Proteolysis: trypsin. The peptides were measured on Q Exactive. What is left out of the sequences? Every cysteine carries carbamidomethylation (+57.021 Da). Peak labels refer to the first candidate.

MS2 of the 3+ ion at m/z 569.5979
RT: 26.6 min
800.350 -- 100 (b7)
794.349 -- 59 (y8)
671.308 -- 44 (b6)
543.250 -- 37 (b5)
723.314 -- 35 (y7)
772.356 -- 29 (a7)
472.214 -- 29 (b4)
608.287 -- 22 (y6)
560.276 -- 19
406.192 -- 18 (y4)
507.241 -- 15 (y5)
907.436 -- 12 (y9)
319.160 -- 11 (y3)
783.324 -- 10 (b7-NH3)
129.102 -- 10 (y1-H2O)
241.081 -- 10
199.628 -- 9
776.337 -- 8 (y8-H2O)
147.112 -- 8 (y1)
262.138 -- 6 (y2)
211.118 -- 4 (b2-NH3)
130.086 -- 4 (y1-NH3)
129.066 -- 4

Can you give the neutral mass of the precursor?
The m/z less the proton mass (1.00728), all multiplied by 3, is 1705.772 Da.

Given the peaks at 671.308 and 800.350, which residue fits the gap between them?
The distance between the peaks is 129.042, which fits the residue mass of glutamate (E), 129.043.

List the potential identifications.
AREDAQEIADTTSGDK
Probability: 99%